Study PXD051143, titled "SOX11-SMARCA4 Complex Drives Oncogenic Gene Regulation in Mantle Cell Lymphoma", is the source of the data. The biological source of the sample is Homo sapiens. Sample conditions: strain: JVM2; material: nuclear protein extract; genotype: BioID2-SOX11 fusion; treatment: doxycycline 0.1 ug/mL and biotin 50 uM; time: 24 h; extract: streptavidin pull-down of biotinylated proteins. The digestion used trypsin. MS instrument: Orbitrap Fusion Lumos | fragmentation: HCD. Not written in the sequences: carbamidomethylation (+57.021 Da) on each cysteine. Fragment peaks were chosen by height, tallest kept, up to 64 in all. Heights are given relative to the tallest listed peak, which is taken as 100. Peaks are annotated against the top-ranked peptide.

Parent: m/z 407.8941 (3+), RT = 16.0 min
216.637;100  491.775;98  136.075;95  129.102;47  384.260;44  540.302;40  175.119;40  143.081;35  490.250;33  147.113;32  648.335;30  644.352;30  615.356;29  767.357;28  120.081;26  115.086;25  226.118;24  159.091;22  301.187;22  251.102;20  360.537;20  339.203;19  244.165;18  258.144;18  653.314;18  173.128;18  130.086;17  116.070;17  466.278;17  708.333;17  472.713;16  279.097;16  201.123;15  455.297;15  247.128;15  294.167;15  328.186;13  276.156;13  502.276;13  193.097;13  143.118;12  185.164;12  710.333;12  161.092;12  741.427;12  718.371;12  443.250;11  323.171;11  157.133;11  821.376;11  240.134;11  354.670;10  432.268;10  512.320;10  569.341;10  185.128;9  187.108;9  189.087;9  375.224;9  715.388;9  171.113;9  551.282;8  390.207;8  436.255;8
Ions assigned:
115.086  a2+
143.081  b2+
175.119  y1+
216.637  y3++
240.134  b3+
323.171  int PPQ
328.186  y8+++
339.203  int PQI
360.537  y9+++
432.268  y3+
436.255  int PPQI
443.250  y7++
491.775  y8++
540.302  y9++
551.282  int PQIPD
644.352  y5+
648.335  int PPQIPD
Top candidate: AAPPQIPDTRR
P(correct): 0.99
Competing matches: -
Theoretical neutral mass: 1220.6626 Da; Precursor mass error: -1.7 ppm; Matched intensity: 37%; Bond coverage: 6 of 10; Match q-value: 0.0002; Organism: Homo sapiens; Precursor neutral mass: 1220.660 Da; Order taken from the database: Q5-I6, P7-D8, T9-R10